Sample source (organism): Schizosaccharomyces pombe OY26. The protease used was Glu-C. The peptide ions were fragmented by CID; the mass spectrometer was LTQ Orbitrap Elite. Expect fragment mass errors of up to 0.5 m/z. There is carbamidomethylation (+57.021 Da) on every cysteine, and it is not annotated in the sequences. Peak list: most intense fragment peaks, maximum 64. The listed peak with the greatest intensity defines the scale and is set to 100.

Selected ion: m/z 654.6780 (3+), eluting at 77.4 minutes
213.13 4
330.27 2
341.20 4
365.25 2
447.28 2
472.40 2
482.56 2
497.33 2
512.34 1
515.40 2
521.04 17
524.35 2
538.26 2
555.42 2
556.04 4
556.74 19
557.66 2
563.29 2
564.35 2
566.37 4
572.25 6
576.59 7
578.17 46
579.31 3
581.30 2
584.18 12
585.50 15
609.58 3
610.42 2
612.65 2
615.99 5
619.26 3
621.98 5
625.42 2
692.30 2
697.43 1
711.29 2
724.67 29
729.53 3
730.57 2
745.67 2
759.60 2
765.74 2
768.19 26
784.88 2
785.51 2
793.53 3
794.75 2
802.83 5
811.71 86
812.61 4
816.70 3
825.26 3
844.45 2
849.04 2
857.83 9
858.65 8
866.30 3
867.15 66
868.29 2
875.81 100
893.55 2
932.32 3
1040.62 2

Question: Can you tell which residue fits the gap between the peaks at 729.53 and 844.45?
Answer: Difference 114.92, in line with aspartate (D) (residue mass 115.03).

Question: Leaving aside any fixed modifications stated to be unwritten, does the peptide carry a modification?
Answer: No reportable modification.

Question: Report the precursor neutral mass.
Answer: Result 1961.012 Da; calc: (m/z − 1.00728) × 3.

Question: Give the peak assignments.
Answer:
- y15++, 875.81
- y14++, 811.71
- y15-H2O+++, 578.17
- y12++, 724.67
- y13++, 768.19
- y9++, 521.04
- y10++, 585.50
- y15+++, 584.18
- b2, 213.13
- b3, 341.20
- b7, 793.53
- y16++, 932.32
- y6, 729.53
- y9, 1040.62
- y7, 844.45
- y6 M+1, 730.57

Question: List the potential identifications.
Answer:
1. VIQSSYDEPVDARKIIE 99%